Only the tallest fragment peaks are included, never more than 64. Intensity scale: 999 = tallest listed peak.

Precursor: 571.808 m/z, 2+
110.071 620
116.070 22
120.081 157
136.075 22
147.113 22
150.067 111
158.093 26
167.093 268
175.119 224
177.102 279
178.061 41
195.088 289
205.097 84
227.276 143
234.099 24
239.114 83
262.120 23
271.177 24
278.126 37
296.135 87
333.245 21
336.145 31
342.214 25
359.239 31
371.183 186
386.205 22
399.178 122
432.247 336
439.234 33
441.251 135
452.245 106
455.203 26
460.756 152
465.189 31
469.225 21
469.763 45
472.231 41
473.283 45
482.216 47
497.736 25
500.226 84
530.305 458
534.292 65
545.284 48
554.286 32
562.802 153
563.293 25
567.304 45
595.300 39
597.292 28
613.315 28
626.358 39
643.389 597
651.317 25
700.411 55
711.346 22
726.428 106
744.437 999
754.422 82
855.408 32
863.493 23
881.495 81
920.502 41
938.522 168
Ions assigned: 744.437 [y7] | 110.071 [H immonium] | 643.389 [y6] | 530.305 [y5] | 432.247 [y8-H2O++] | 195.088 [int(GH)] | 177.102 [a2] | 167.093 [int(GH-CO)] | 175.119 [y1] | 371.183 [a4] | 938.522 [y9] | 120.081 [F immonium] | 562.802 [p-H2O++] | 460.756 [y9-H2O++] | 441.251 [y8++] | 399.178 [b4] | 726.428 [y7-H2O] | 296.135 [int(GHT)] | 205.097 [b2] | 500.226 [b5] | 239.114 [int(HT)] | 881.495 [y8] | 534.292 [y10-H2O++] | 482.216 [b5-H2O] | 469.763 [y9++] | 473.283 [y4] | 920.502 [y9-H2O] | 472.231 [a5] | 626.358 [y6-NH3] | 595.300 [b6-H2O] | 278.126 [int(GHT-H2O)] | 855.408 [b9] | 359.239 [y3] | 613.315 [b6] | 158.093 [y1-NH3] | 563.293 [p-NH3++] | 342.214 [y3-NH3] | 271.177 [y2-NH3] | 863.493 [y8-H2O] | 262.120 [b3] | 386.205 [int(TLGN)]
Call: GFGHTLGNALR [confident]
Monoisotopic mass: 1141.5992 Da; Neutral mass: 1141.601 Da; Order taken from the database: G1-F2

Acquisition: enzyme=trypsin. Dissociation method: HCD.